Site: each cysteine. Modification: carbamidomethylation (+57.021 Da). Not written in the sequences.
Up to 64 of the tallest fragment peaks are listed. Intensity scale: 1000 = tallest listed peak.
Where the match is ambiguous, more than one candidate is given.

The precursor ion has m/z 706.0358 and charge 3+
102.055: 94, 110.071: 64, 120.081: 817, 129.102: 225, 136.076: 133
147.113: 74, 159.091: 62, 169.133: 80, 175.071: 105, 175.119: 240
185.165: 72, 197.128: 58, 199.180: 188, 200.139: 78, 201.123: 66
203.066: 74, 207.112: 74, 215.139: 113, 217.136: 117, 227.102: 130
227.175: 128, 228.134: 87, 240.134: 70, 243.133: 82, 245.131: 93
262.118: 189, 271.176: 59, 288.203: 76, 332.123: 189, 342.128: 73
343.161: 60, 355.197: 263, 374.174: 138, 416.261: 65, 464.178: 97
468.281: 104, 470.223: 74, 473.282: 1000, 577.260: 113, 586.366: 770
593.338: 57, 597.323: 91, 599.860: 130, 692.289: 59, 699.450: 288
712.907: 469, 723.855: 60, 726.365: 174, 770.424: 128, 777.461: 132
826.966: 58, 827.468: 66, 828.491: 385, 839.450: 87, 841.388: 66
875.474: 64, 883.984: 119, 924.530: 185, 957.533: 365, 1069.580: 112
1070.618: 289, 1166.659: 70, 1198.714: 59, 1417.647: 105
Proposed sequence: DSFNLDPEKLEEILGQIR, firm
Elemental formula: C93H150N24O32; Calculated monoisotopic mass: 2115.0848 Da; Mass error: +0.4 ppm; Share of listed intensity explained: 79%; Cleavages seen: 15 of 17; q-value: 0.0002; Measured neutral mass: 2115.086 Da; Order not shown by the fragments: D1-S2, P7-E8
Annotated peaks: immonium E = 102.06, immonium F = 120.08, a2 = 175.07, y1 = 175.12, int(IL-CO) = 199.18, int(NL-CO) = 200.14, b2 = 203.07, int(LE-CO) = 215.14, int(PE) = 227.10, int(IL) = 227.18, int(NL) = 228.13, int(LE) = 243.13, int(FN) = 262.12, y2-NH3 = 271.18, y2 = 288.20, b3-H2O = 332.12, int(DPE) = 342.13, int(NLD) = 343.16, int(PEK) = 355.20, y3 = 416.26, b4 = 464.18, int(PEKL) = 468.28, int(DPEK) = 470.22, y4 = 473.28, b5 = 577.26, y5 = 586.37, int(PEKLE) = 597.32, y10 2+ = 599.86, b6 = 692.29, y6 = 699.45, y12 2+ = 712.91, int(PEKLEE) = 726.37, y13 2+ = 770.42, y14 2+ = 826.97, y14 2+ M+1 = 827.47, y7 = 828.49, y15-NH3 2+ = 875.47, y15 2+ = 883.98, y8 = 957.53, y9 = 1070.62, y10 = 1198.71, b12 = 1417.65

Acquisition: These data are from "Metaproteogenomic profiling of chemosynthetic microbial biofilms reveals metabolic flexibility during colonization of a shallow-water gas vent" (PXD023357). Recorded for this sample: organism: microbial mat metagenome (Epsilon- and Gammaproteobacteria); material: filamentous microbial biofilm; setting: shallow-water marine gas vent, about 3 m depth; extract: total protein, Laemmli buffer and urea, in-gel trypsin digest; method: label-free nanoLC-MS/MS, C18, Q Exactive HF, data-dependent acquisition. Peptides were produced with trypsin as the protease.